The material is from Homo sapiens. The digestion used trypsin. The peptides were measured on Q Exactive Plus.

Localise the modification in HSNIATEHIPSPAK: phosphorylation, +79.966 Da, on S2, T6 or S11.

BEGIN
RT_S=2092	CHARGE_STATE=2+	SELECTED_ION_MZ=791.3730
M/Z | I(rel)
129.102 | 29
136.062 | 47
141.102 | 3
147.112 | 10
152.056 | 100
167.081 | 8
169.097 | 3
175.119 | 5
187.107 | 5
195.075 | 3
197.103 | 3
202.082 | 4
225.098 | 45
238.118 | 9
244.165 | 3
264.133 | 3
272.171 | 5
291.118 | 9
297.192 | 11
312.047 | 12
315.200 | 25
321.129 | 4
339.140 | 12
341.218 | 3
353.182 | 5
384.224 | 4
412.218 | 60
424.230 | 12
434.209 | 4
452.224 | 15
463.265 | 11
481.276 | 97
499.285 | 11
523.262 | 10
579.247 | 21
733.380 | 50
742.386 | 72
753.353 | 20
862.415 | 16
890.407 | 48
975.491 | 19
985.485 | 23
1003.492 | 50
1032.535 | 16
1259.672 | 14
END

The modification sits at S11, so the peptide is HSNIATEHIPS[+79.9663]PAK. y5 at 579.247, b8 at 890.407 and b9 at 1003.492 can be matched with the modification on S11, but not with it on T6. b2 at 225.098, b8 at 890.407 and b9 at 1003.492 can be matched with the modification on S11, but not with it on S2.

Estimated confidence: 0.99
Interpreted peaks:
y1 +K 147.112
y3 +PA 315.200
y5 +PS[+79.9663] 579.247
b2 +HS 225.098
b3 +N 339.140
b4 +I 452.224
b5 +A 523.262
b7 +TE 753.353
b8 +H 890.407
b9 +I 1003.492
y1-H2O 129.102
y3-H2O 297.192
y4-H3PO4 384.224
y5-H3PO4 481.276
y10-H3PO4 1032.535
y12-H3PO4 1259.672
b3-H2O 321.129
b4-H2O 434.209
b9-H2O 985.485
a2 197.103
a4 424.230
a8 862.415
a9 975.491
precursor-H3PO4^2 742.386
int(PA-CO) 141.102
int(PA) 169.097
int(SN) 202.082